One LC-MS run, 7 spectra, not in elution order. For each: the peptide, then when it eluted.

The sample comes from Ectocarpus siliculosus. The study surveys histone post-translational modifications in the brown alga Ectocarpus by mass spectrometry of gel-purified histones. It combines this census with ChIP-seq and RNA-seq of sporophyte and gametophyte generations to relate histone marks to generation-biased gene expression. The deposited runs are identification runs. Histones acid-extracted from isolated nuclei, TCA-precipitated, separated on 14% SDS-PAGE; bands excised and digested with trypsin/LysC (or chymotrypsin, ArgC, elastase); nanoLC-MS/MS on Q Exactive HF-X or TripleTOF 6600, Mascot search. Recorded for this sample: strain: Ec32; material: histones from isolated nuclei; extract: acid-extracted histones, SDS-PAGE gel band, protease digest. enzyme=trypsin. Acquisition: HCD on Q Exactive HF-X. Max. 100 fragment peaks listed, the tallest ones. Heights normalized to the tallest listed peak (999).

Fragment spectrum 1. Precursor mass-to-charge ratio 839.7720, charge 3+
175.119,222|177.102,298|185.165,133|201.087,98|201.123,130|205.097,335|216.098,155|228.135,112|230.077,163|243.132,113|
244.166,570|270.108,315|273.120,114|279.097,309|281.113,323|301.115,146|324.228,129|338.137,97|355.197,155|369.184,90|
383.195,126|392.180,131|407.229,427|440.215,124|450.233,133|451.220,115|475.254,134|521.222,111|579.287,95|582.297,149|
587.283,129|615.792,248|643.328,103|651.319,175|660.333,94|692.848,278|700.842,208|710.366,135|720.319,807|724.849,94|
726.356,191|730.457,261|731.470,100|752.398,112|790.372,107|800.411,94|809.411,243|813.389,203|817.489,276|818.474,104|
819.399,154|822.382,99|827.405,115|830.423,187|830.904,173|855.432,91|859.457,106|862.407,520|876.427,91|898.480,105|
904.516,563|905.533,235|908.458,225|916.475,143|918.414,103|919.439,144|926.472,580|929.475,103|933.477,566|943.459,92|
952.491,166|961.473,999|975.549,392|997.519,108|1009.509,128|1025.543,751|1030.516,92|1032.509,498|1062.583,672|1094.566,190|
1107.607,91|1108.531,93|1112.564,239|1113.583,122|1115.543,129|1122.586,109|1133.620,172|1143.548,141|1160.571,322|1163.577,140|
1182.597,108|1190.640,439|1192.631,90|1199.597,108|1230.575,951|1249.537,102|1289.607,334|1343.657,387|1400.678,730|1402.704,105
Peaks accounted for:
244.166: y_2 +PK
407.229: y_3 +Y
730.457: y_6 +PLL
817.489: y_7 +S
904.516: y_8 +S
975.549: y_9 +A
1062.583: y_10 +S
1133.620: y_11 +A
1190.640: y_12 +G
228.135: b_3 +VAG
579.287: b_6 +VDH
726.356: b_7 +F
813.389: b_8 +S
926.472: b_9 +L
1025.543: b_10 +V
1112.564: b_11 +S
1199.597: b_12 +S
692.848: b_14²⁺ +QG
908.458: b_9-H2O
1094.566: b_11-H2O
898.480: a_9
216.098: internal-GAS
273.120: internal-SQG
324.228: internal-PLL
Top hit: VAGVDHFSLVSSQGASASSPLLYPK, probability 99%
Recorded at 70.3 min

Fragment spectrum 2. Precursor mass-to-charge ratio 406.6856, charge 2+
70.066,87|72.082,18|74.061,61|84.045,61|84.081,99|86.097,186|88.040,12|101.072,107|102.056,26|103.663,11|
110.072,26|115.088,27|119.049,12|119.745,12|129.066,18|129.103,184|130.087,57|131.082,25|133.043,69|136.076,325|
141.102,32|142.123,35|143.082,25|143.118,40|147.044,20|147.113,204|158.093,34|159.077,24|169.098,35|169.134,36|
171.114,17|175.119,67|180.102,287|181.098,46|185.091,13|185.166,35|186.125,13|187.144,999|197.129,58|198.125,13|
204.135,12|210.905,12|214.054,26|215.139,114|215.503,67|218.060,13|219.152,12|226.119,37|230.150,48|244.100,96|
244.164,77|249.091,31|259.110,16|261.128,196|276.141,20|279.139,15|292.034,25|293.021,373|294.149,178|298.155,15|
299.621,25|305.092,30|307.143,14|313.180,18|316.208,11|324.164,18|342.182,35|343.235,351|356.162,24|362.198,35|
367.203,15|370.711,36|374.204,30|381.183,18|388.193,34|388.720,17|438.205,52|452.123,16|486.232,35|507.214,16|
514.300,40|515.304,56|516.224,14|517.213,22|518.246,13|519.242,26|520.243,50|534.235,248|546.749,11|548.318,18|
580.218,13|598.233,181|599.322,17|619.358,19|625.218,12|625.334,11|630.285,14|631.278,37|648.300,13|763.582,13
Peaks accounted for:
147.113: y_1 +K
294.149: y_2 +M[+15.9949]
381.183: y_3 +S
438.205: y_4 +G
598.233: y_5 +C[+57.0215]
299.621: y_5²⁺
356.162: y_6²⁺ +I
215.139: b_2 +TI
129.103: y_1-H2O
130.087: y_1-NH3
230.150: y_2-CH4SO
374.204: y_4-CH4SO
534.235: y_5-CH4SO
580.218: y_5-H2O
324.164: y_6-CH4SO²⁺
197.129: b_2-H2O
74.061: a_1
187.144: a_2
305.092: internal-C[+57.0215]GS
84.081: immonium K-NH3
86.097: immonium L/I
133.043: immonium C(cam)
Top hit: TIC[+57.0215]GSM[+15.9949]K, probability 99%
Recorded at 17.3 min

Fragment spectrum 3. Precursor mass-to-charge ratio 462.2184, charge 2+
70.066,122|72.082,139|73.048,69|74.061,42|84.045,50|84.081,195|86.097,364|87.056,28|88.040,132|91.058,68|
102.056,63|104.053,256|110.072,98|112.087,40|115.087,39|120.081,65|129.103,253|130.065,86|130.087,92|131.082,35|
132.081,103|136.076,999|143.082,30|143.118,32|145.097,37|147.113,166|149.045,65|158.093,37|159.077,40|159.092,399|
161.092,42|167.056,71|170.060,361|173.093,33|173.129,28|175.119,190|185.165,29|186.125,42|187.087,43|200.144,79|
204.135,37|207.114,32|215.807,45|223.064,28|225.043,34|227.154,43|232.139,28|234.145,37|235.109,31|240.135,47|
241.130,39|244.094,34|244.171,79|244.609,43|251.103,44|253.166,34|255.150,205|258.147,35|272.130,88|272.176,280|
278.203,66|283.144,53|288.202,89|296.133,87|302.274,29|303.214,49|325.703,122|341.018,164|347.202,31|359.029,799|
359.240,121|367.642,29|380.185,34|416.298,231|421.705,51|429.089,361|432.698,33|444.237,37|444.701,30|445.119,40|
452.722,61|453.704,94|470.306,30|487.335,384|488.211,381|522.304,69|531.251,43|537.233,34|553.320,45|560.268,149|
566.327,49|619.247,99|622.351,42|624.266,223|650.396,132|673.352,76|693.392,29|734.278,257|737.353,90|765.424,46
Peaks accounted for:
147.113: y_1 +K
537.233: y_4 +NM[+15.9949]E
624.266: y_5 +S
737.353: y_6 +L
129.103: y_1-H2O
130.087: y_1-NH3
258.147: y_2-H2O
560.268: y_5-CH4SO
673.352: y_6-CH4SO
272.176: a_2
453.704: prec-NH3²⁺
84.045: immonium E-H2O
84.081: immonium K-NH3
86.097: immonium L/I
87.056: immonium N
102.056: immonium E
104.053: immonium M
159.092: immonium W
Top hit: WLSNM[+15.9949]EK, probability 99%
Probably mixed in: TRDDMDYALRK (3+), giving y_2 303.214, y_3 416.298, y_4 487.335, b_4 488.211, b_5 619.247, y_5 650.396, b_6 734.278, y_6 765.424
Recorded at 27.4 min

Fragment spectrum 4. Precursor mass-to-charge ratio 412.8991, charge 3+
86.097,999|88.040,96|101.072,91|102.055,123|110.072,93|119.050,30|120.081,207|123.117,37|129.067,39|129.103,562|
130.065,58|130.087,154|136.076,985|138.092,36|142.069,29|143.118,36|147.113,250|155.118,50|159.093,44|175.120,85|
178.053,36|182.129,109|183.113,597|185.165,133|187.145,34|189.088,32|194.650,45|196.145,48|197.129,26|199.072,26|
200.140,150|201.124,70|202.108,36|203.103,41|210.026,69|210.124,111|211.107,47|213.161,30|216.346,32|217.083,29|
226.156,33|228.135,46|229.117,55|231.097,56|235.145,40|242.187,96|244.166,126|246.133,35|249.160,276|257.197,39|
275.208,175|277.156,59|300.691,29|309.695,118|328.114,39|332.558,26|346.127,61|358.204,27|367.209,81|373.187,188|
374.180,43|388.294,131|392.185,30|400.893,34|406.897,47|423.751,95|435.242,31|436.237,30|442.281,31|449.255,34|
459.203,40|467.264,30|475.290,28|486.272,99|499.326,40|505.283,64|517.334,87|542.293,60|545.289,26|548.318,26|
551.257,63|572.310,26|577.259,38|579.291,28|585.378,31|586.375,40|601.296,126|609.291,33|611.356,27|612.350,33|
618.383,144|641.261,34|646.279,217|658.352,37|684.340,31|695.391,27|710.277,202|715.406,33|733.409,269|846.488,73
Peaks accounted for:
147.113: y_1 +K
275.208: y_2 +K
388.294: y_3 +I
194.650: y_3²⁺
517.334: y_4 +E
618.383: y_5 +T
309.695: y_5²⁺
733.409: y_6 +D
367.209: y_6²⁺
846.488: y_7 +L
423.751: y_7²⁺
505.283: y_8²⁺ +Y
228.135: b_2 +QV
129.103: y_1-H2O
130.087: y_1-NH3
257.197: y_2-H2O
499.326: y_4-H2O
300.691: y_5-H2O²⁺
715.406: y_6-H2O
358.204: y_6-H2O²⁺
210.124: b_2-H2O
211.107: b_2-NH3
373.187: b_3-H2O
486.272: b_4-H2O
601.296: b_5-H2O
101.072: a_1
200.140: a_2
406.897: prec-H2O³⁺
189.088: internal-DT-CO
199.072: internal-DT-H2O
201.124: internal-LD-CO
203.103: internal-TE-CO
217.083: internal-DT
229.117: internal-LD
231.097: internal-TE
242.187: internal-IK
249.160: internal-YL-CO
277.156: internal-YL
328.114: internal-DTE-H2O
346.127: internal-DTE
392.185: internal-YLD
86.097: immonium L/I
88.040: immonium D
102.055: immonium E
136.076: immonium Y
Top hit: QVYLDTEIKK, probability 99%
Recorded at 36.2 min

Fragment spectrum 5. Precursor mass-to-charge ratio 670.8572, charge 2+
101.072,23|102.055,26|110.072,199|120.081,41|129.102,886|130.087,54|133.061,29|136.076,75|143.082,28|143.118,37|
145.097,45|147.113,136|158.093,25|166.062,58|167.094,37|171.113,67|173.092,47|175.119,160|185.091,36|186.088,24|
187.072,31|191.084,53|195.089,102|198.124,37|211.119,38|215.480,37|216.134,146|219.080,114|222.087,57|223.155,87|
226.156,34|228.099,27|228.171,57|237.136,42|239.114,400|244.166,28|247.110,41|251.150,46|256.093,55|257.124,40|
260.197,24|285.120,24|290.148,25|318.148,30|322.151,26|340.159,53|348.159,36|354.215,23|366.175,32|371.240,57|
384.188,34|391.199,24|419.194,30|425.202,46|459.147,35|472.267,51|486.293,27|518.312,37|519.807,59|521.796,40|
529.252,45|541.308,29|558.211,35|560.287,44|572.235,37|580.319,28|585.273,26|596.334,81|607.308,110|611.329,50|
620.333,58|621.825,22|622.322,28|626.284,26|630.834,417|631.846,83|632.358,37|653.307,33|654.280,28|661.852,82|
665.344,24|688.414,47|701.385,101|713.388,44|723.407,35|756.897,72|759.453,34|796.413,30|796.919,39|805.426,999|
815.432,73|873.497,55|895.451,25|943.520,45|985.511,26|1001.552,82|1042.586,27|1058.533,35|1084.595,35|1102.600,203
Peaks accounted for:
175.119: y_1 +R
371.240: y_3 +PV
518.312: y_4 +F
688.414: y_6 +GI
759.453: y_7 +A
873.497: y_8 +N
1001.552: y_9 +Q
1102.600: y_10 +T
620.333: y_11²⁺ +H
239.114: b_2 +TH
340.159: b_3 +T
653.307: b_6 +QNA
158.093: y_1-NH3
354.215: y_3-NH3
1084.595: y_10-H2O
611.329: y_11-H2O²⁺
322.151: b_3-H2O
318.148: b_6-H2O²⁺
211.119: a_2
661.852: prec-H2O²⁺
101.072: immonium Q
110.072: immonium H
120.081: immonium F
Top hit: THTQNAGIFPVR, probability 99%
Recorded at 36.8 min

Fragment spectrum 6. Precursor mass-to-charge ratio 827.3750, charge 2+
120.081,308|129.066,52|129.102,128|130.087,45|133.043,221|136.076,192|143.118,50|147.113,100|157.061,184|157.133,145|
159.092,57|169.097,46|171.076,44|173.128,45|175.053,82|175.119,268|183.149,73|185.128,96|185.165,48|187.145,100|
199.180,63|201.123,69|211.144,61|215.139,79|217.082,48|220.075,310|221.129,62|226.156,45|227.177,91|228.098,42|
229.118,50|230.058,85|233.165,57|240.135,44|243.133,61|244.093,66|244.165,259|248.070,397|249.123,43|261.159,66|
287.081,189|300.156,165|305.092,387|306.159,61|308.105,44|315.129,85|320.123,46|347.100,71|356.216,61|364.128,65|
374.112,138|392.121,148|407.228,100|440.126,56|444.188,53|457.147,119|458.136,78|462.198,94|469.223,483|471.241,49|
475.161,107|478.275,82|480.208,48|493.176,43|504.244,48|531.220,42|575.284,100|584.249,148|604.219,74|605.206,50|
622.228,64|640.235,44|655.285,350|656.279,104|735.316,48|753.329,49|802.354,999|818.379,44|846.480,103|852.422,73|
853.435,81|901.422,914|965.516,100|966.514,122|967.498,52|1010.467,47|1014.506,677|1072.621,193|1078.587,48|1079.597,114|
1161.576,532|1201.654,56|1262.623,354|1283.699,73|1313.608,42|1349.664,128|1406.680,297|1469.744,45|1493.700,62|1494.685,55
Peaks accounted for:
175.119: y_1 +R
306.159: y_2 +M
469.223: y_3 +Y
584.249: y_4 +D
655.285: y_5 +A
802.354: y_6 +F
901.422: y_7 +V
1014.506: y_8 +L
1161.576: y_9 +F
1262.623: y_10 +T
1349.664: y_11 +S
1406.680: y_12 +G
1493.700: y_13 +S
248.070: b_2 +C[+57.0215]S
305.092: b_3 +G
392.121: b_4 +S
640.235: b_6 +TF
753.329: b_7 +L
230.058: b_2-H2O
287.081: b_3-H2O
374.112: b_4-H2O
475.161: b_5-H2O
622.228: b_6-H2O
735.316: b_7-H2O
133.043: a_1
220.075: a_2
364.128: a_4
221.129: internal-TF-CO
233.165: internal-FL-CO
249.123: internal-TF
261.159: internal-FL
120.081: immonium F
136.076: immonium Y
Top hit: C[+57.0215]SGSTFLVFADYMR, probability 99%
Recorded at 85.5 min

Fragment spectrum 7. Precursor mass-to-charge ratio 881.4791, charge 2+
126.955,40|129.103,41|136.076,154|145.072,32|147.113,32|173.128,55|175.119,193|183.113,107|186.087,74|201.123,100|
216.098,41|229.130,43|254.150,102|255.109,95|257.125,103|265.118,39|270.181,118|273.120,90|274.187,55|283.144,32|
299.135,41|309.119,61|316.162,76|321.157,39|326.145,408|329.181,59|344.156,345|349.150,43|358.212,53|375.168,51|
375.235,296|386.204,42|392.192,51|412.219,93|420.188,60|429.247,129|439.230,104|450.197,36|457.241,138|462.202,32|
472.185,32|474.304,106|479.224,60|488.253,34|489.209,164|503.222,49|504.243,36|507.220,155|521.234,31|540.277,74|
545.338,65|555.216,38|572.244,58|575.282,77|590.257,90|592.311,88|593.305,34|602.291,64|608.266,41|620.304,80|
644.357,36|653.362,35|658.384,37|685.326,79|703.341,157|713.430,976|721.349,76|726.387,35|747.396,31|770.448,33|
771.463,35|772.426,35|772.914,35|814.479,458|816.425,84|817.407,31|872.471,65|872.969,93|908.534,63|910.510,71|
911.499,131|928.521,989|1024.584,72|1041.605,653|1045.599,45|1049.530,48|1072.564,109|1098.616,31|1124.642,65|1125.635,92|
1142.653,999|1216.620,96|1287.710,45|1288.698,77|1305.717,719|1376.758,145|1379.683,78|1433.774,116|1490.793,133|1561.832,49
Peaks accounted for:
175.119: y_1 +R
274.187: y_2 +V
375.235: y_3 +T
474.304: y_4 +V
545.338: y_5 +A
713.430: y_7 +PA
814.479: y_8 +T
928.521: y_9 +N
1041.605: y_10 +L
1142.653: y_11 +T
1305.717: y_12 +Y
653.362: y_12²⁺
1376.758: y_13 +A
1433.774: y_14 +G
1490.793: y_15 +G
1561.832: y_16 +A
201.123: b_2 +IS
329.181: b_4 +AG
386.204: b_5 +G
457.241: b_6 +A
620.304: b_7 +Y
721.349: b_8 +T
1049.530: b_11 +LNT
358.212: y_3-NH3
910.510: y_9-H2O
911.499: y_9-NH3
1024.584: y_10-NH3
1124.642: y_11-H2O
1125.635: y_11-NH3
1287.710: y_12-H2O
1288.698: y_12-NH3
644.357: y_12-H2O²⁺
772.914: y_16-NH3²⁺
183.113: b_2-H2O
254.150: b_3-H2O
439.230: b_6-H2O
602.291: b_7-H2O
703.341: b_8-H2O
816.425: b_9-H2O
173.128: a_2
429.247: a_6
592.311: a_7
872.471: prec-H2O²⁺
872.969: prec-NH3²⁺
186.087: internal-AGG
216.098: internal-NT
257.125: internal-AGGA
265.118: internal-YT
273.120: internal-SAGG
349.150: internal-GGAY
136.076: immonium Y
Top hit: ISAGGAYTLNTPAAVTVR, probability 99%
Recorded at 60.4 min